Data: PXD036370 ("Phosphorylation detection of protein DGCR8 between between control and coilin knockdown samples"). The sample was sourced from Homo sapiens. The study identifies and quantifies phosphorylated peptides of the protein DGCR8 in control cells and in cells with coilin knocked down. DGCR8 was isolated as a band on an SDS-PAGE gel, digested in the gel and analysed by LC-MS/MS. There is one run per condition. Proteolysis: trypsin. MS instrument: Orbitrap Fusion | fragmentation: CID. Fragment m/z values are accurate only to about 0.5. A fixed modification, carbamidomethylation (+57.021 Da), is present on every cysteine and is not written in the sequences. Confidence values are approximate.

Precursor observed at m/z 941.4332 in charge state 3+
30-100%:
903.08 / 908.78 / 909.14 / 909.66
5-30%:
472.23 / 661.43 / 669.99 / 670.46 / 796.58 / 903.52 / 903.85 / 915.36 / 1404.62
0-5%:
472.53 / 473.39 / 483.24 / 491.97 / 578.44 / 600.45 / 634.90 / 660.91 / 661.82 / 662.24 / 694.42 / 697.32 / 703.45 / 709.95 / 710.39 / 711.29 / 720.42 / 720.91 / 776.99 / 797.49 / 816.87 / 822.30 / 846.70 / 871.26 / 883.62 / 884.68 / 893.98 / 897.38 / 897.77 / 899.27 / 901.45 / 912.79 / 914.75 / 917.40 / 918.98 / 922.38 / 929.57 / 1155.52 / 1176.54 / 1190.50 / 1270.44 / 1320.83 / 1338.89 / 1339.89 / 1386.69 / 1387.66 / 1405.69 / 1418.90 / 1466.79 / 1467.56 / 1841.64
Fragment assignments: -
Top hit: unidentified
Observed mass: 2821.278 Da